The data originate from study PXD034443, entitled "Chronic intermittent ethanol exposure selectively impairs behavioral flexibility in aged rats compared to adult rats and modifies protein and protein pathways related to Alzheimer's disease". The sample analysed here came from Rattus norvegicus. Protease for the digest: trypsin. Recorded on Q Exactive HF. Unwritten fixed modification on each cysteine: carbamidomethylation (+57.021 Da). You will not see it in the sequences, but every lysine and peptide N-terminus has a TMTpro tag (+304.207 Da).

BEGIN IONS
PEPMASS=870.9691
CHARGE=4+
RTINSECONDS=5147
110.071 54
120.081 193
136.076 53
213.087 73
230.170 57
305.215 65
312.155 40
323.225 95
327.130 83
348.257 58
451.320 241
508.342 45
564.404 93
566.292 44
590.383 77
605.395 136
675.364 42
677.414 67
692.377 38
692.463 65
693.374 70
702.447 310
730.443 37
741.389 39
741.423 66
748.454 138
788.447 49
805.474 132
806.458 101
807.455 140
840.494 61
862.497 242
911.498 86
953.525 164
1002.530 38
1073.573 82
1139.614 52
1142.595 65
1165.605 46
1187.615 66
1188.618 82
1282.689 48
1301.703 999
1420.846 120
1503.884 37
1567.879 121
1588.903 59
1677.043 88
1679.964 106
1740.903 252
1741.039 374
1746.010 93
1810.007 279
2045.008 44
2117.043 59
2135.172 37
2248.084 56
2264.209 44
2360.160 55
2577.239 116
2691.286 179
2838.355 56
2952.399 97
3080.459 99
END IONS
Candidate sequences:
#1 DVSSLFPDVVNCM[+15.9949]QTDNLELKK (confidence 90%)
Chemical formula: C133[13C]21H253N31[15N]6O48S2
Precursor mass error: +0.3 ppm
Bond coverage: 6 of 21
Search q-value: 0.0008
Protein: AP-2 complex subunit beta (Ap2b1, P62944)
Taxon: Rattus norvegicus
Precursor neutral mass: 3479.847 Da
Order taken from the database: D1-V2, P7-D8, V9-K21
Peak assignments: y1 (451.320) | y20^4 (741.389) | b4 (693.374) | b5 (806.458) | b6 (953.525) | b8 (1165.605) | y9-NH3^2 (840.494) | b4-H2O (675.364) | b5-H2O (788.447) | imm(F) (120.081) | whole tag (305.215)